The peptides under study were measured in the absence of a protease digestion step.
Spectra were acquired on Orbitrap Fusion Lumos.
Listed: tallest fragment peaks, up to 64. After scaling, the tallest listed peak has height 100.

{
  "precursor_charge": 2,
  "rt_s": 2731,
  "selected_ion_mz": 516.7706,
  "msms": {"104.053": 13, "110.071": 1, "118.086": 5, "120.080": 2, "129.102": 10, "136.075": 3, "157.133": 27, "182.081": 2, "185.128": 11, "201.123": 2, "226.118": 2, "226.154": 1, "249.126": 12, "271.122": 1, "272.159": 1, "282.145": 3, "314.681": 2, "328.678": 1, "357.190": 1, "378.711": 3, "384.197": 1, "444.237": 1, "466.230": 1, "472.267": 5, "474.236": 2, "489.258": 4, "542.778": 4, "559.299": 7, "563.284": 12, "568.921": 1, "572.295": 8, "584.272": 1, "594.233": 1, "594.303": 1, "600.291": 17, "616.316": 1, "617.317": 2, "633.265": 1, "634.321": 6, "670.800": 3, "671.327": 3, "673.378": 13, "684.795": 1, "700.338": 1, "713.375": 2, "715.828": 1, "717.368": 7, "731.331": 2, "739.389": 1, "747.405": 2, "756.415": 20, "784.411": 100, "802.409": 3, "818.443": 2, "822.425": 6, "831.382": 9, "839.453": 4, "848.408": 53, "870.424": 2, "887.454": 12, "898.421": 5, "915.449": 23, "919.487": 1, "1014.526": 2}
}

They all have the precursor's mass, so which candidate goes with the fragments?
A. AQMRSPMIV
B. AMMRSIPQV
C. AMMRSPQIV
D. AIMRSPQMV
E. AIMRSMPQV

(D)
Matched b and y ions per candidate: 3 for A, 2 for B, 2 for C, 11 for D and 8 for E.

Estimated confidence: near certain
Peak assignments: imm M at 104.053, y1 at 118.086, a2 at 157.133, b2 at 185.128, int(PQ) at 226.118, y2 at 249.126, b6(2+) at 328.678, b7-NH3(2+) at 384.197, b4 at 472.267, y4 at 474.236, b5 at 559.299, y6-NH3 at 700.338, y6 at 717.368, a7 at 756.415, b7 at 784.411, y7-NH3 at 831.382, y7 at 848.408, a8 at 887.454, b8-NH3 at 898.421, b8 at 915.449